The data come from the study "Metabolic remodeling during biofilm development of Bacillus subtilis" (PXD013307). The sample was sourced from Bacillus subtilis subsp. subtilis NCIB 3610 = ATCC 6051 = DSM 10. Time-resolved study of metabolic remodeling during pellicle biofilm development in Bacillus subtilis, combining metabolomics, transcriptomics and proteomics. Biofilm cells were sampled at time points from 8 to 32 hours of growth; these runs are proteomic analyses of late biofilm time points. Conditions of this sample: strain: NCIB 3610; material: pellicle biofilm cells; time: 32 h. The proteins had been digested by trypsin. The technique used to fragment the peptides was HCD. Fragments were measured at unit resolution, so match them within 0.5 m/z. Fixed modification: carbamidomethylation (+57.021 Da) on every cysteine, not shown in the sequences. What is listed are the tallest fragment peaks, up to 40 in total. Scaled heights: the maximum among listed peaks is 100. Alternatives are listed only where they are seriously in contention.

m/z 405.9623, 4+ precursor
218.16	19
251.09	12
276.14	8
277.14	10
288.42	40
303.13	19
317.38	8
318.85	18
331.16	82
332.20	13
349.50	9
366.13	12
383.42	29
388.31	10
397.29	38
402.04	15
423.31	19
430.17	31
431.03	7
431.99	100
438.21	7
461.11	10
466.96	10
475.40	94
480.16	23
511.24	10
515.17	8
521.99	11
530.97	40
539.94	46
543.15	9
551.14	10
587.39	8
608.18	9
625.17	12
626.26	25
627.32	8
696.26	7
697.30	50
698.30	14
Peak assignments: b(2) = 218.16 | y(7)+++ = 288.42 | a(3) = 303.13 | y(8)+++ = 317.38 | y(5)++ = 318.85 | b(3) = 331.16 | y(3)-NH3 = 366.13 | y(3) or y(6)++ = 383.42 | b(4) = 430.17 | b(4) 13C = 431.03 | y(7)++ = 431.99 | y(8)++ = 475.40 | y(4) = 480.16 | y(9)++ = 539.94 | b(5) = 543.15 | y(10)-H2O++ = 587.39
Best hit: CGIVLESPERPAHR
Estimated probability: 0.99
Chemical formula: C68H113N23O21S
Error: -0.1 ppm
Matched intensity: 60%
Backbone bonds with an ion: 8 of 13
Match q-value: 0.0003
Protein match: Uncharacterized oxidoreductase YcsN (ycsN, P42972)
Taxon: Bacillus subtilis